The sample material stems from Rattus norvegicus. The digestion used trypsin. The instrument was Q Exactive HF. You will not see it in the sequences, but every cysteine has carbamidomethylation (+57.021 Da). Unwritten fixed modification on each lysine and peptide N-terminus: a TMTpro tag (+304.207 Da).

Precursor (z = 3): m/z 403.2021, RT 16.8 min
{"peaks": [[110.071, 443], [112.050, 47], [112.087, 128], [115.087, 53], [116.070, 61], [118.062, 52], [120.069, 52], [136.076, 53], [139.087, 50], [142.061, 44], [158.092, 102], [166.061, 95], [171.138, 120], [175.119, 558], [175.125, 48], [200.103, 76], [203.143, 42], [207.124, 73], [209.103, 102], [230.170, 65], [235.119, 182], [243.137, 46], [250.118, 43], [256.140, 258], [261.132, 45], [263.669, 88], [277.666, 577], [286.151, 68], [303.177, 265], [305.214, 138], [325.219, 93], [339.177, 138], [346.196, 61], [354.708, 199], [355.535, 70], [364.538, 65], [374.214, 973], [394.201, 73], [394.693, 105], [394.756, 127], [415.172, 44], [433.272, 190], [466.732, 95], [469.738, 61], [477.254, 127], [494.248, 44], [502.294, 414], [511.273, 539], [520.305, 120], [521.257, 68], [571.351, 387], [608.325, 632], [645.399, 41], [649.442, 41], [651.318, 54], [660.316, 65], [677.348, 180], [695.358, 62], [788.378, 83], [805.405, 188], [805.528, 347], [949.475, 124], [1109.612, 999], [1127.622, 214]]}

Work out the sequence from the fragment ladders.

The precursor ion (m/z 403.2021, charge 3+) has a neutral mass of 1206.584 Da.

y ladder (C-terminus first), start = water + proton (19.018):
y1 175.119: +156.101 = R
y2 303.177: +128.058 = Q
y3 374.214: +71.037 = A
y4 511.273: +137.059 = H
y5 608.325: +97.052 = P
Delta mass, final y ion to intact peptide (MH+): 599.27 = unidentified residues

Result: [599.27 Da]PHAQR, incomplete where a mass is shown.

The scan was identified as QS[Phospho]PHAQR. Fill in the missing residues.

599.27 Da is [TMTpro]-QS[Phospho], whose residues add up to 599.264.
Peptide mass: 1206.583 Da (calculated).

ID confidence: 99%
Ions assigned: 110.071 [imm H]; 112.087 [imm R-17]; 158.092 [y1-17]; 175.119 [y1]; 200.103 [internal-AQ]; 207.124 [internal-PH-28]; 209.103 [internal-HA]; 235.119 [internal-PH]; 256.140 [y4^2]; 286.151 [y2-17]; 303.177 [y2]; 305.214 [whole tag]; 339.177 [y6-98^2]; 374.214 [y3]; 433.272 [b1]; 494.248 [y4-17]; 502.294 [b2-98]; 511.273 [y4]; 608.325 [y5]; 677.348 [y6-98]